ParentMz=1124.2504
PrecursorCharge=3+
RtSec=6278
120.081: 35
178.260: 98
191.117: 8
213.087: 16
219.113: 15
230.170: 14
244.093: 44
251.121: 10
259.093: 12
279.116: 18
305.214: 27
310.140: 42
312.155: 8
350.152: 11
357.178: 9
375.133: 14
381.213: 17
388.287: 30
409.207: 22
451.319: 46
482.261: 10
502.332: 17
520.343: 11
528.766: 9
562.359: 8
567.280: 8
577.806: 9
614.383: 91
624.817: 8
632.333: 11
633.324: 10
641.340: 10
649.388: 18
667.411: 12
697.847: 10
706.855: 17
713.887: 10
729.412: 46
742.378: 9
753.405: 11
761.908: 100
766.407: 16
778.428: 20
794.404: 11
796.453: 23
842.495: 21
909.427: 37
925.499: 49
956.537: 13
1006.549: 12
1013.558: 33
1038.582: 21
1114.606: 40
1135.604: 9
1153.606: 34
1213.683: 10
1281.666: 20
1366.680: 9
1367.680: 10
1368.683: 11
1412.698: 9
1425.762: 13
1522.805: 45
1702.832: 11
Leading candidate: FSK[TMTpro]EEIDQMFAAFPPDVTGNLDYK[TMTpro]
Chance of being right: 99%
Molecular formula: C142[13C]14H234N30[15N]4O46S; Bonds covered: 17 of 23; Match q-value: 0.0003; Protein match: Myosin regulatory light chain 2, ventricular/cardiac muscle isoform (Myl2, P51667); Protein's organism: Mus musculus; Neutral mass: 3369.729 Da; Order not fixed by the main ion series: F1-K3, F10-F13, P15-D16
Fragment assignments:
m/z 120.081: F immonium
m/z 191.117: int. FA-28
m/z 213.087: int. PD
m/z 219.113: int. FA
m/z 244.093: int. DQ
m/z 251.121: int. MF-28
m/z 259.093: int. EE
m/z 279.116: int. MF
m/z 305.214: tag ion
m/z 310.140: int. PPD
m/z 312.155: int. PDV
m/z 350.152: int. MFA
m/z 357.178: int. IDQ
m/z 375.133: int. DQM
m/z 409.207: int. PPDV
m/z 451.319: y1
m/z 502.332: int. SK[TMTpro]-18
m/z 520.343: int. SK[TMTpro]
m/z 567.280: int. PPDVTG
m/z 614.383: y2
m/z 632.333: b8-18(2+)
m/z 641.340: b8(2+)
m/z 649.388: int. SK[TMTpro]E
m/z 667.411: b3
m/z 697.847: b9-18(2+)
m/z 706.855: b9(2+)
m/z 729.412: y3
m/z 761.908: y11(2+)
m/z 778.428: int. SK[TMTpro]EE
m/z 796.453: b4
m/z 842.495: y4
m/z 925.499: b5
m/z 956.537: y5
m/z 1013.558: y6
m/z 1038.582: b6
m/z 1114.606: y7
m/z 1135.604: b7-18
m/z 1153.606: b7
m/z 1213.683: y8
m/z 1281.666: b8
m/z 1412.698: b9
m/z 1425.762: y10
m/z 1522.805: y11

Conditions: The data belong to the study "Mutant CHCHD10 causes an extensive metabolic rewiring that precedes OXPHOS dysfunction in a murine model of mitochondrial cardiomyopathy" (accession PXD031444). The sample is from Mus musculus. The enzyme used for digestion was trypsin. Instrument: Orbitrap Fusion Lumos, HCD.